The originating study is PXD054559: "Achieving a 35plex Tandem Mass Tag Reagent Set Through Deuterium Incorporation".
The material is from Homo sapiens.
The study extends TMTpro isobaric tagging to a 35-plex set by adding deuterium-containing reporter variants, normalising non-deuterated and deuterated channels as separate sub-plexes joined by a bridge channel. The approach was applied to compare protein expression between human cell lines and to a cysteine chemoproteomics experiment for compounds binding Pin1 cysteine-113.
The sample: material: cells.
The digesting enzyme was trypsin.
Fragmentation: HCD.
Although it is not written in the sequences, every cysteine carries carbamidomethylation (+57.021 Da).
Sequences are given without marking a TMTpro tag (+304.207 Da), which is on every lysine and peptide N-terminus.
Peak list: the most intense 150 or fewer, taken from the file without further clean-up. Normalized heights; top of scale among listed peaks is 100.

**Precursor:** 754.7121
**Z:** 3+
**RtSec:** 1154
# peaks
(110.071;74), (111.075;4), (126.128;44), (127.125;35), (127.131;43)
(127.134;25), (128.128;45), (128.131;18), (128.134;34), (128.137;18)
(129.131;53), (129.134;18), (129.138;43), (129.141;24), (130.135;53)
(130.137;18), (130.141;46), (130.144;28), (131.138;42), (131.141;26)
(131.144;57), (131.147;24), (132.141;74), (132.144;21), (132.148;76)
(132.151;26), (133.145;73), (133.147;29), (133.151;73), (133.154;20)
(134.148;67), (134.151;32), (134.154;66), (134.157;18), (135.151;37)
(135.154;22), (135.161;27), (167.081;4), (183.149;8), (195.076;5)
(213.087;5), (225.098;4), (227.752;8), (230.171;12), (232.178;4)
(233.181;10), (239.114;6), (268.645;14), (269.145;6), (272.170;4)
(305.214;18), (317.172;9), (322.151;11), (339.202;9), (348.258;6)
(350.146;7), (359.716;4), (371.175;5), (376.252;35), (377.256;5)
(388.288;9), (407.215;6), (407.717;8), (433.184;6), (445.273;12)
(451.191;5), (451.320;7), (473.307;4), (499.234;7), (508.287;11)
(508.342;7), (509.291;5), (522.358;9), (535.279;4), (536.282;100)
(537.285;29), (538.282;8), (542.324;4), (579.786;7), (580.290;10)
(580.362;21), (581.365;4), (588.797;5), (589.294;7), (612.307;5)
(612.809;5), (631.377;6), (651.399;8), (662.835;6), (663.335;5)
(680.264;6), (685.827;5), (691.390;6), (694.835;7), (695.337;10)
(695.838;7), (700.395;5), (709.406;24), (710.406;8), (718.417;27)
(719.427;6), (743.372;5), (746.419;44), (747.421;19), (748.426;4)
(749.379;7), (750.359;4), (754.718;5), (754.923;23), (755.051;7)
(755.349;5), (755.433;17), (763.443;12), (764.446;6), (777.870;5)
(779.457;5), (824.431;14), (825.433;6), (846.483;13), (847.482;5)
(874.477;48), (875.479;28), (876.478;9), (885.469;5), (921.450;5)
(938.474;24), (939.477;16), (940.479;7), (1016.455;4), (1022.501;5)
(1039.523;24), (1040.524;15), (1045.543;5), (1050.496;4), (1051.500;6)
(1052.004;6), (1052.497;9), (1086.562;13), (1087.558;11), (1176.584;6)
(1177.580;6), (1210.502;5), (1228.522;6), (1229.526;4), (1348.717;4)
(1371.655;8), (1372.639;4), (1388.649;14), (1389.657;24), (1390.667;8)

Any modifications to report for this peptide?
Modifications to report: none.

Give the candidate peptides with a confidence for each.
ACPLQPDHTNDEKE
Posterior probability: 0.99
Close rivals: n/a

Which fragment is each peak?
y2 = 580.362 | y3 = 709.406 | y4 = 824.431 | y5 = 938.474 | y6 = 1039.523 | y7 = 1176.584 | y7(2+) = 588.797 | y9 = 1388.649 | y9(2+) = 694.835 | b1 = 376.252 | b2 = 536.282 | b4 = 746.419 | b5 = 874.477 | b7 = 1086.562 | b8(2+) = 612.307 | b9(2+) = 662.835 | y3-18 = 691.390 | y5-17 = 921.450 | y6-17 = 1022.501 | y7-18(2+) = 579.786 | y9-18(2+) = 685.827 | a1 = 348.258 | a2 = 508.287 | a5 = 846.483 | precursor(3+) = 754.718 | int(PD) = 213.087 | int(HT) = 239.114 | int(PLQ) = 339.202 | int(PDH) = 350.146 | int(CPL) = 371.175 | int(PDHT) = 451.191 | int(CPLQ) = 499.234 | int(PDHTND) = 680.264 | imm(H) = 110.071 | whole tag = 305.214 | tag reporter = 126.128 | tag reporter = 127.125 | tag reporter = 127.131 | tag reporter = 127.134 | tag reporter = 128.128 | tag reporter = 128.131 | tag reporter = 128.134 | tag reporter = 128.137 | tag reporter = 129.131 | tag reporter = 129.134 | tag reporter = 129.138 | tag reporter = 129.141 | tag reporter = 130.135 | tag reporter = 130.137 | tag reporter = 130.141 | tag reporter = 130.144 | tag reporter = 131.138 | tag reporter = 131.141 | tag reporter = 131.144 | tag reporter = 131.147 | tag reporter = 132.141 | tag reporter = 132.144 | tag reporter = 132.148 | tag reporter = 132.151 | tag reporter = 133.145 | tag reporter = 133.147 | tag reporter = 133.151 | tag reporter = 133.154 | tag reporter = 134.148 | tag reporter = 134.151 | tag reporter = 134.154 | tag reporter = 134.157 | tag reporter = 135.151 | tag reporter = 135.154 | tag reporter = 135.161 | imm(H) iso1 = 111.075 | b1 iso1 = 377.256 | a2 iso1 = 509.291 | b2 iso1 = 537.285 | y2 iso1 = 581.365 | y7(2+) iso1 = 589.294 | b8(2+) iso1 = 612.809 | b9(2+) iso1 = 663.335 | y9(2+) iso1 = 695.337 | y9(2+) iso2 = 695.838 | y3 iso1 = 710.406 | b4 iso1 = 747.421 | b4 iso2 = 748.426 | precursor(3+) iso1 = 755.051 | y4 iso1 = 825.433 | a5 iso1 = 847.482 | b5 iso1 = 875.479 | b5 iso2 = 876.478 | y5 iso1 = 939.477 | y5 iso2 = 940.479 | y6 iso1 = 1040.524 | b7 iso1 = 1087.558 | y7 iso1 = 1177.580 | y9 iso1 = 1389.657 | y9 iso2 = 1390.667

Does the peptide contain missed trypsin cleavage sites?
Count: 1. Location: after K13.

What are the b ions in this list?
b1, b2, b4, b5, b7, b8 and b9.